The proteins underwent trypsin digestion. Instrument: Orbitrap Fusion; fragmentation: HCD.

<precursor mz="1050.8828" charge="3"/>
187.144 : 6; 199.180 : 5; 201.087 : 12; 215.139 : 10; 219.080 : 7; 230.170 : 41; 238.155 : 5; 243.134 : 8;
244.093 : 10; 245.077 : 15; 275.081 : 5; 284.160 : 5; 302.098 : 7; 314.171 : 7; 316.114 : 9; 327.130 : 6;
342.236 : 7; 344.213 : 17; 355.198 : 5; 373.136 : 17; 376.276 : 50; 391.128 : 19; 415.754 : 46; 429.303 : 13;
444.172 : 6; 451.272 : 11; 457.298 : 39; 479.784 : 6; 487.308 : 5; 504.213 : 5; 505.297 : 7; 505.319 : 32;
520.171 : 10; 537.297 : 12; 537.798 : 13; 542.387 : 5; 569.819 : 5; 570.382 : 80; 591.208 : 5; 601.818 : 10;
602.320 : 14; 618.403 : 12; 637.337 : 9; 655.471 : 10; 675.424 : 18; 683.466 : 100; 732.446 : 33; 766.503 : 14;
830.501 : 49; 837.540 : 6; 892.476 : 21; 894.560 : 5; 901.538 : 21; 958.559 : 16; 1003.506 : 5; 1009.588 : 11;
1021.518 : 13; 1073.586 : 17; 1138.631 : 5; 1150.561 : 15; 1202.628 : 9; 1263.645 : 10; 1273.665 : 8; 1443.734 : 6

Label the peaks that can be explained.
376.276 [y1 +K[+229.1629]]; 505.319 [y2 +E]; 618.403 [y3 +L]; 675.424 [y4 +G]; 732.446 [y5 +G]; 892.476 [y6 +C[+57.0215]]; 1021.518 [y7 +E]; 1150.561 [y8 +E]; 1263.645 [y9 +I]; 344.213 [b1 +[+229.1629]-N]; 457.298 [b2 +I]; 570.382 [b3 +L]; 683.466 [b4 +I]; 830.501 [b5 +M[+15.9949]]; 901.538 [b6 +A]; 958.559 [b7 +G]; 1073.586 [b8 +D]; 1202.628 [b9 +E]; 1273.665 [b10 +A]; 487.308 [y2-H2O]; 1003.506 [y7-H2O]; 766.503 [b5-CH4SO]; 837.540 [b6-CH4SO]; 894.560 [b7-CH4SO]; 1009.588 [b8-CH4SO]; 1138.631 [b9-CH4SO]; 1443.734 [b12-H2O]; 429.303 [a2]; 542.387 [a3]; 655.471 [a4]; 187.144 [int(TI-CO)]; 201.087 [int(EA)]; 215.139 [int(TI)]; 219.080 [int(M[+15.9949]A)]; 243.134 [int(EI)]; 244.093 [int(AGD)]; 245.077 [int(DE)]; 275.081 [int(C[+57.0215]GG)]; 302.098 [int(GDE)]; 314.171 [int(IAE)]; 316.114 [int(DEA)]; 373.136 [int(AGDE)]; 391.128 [int(M[+15.9949]AGD)]; 230.170 [whole tag]

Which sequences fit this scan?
{"[+229.1629]-NILIM[+15.9949]AGDEASTIAEIIEEC[+57.0215]GGLEK[+229.1629]": 0.99}

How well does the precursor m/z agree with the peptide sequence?
The error is +0.8 ppm, given a calculated m/z of 1050.8820.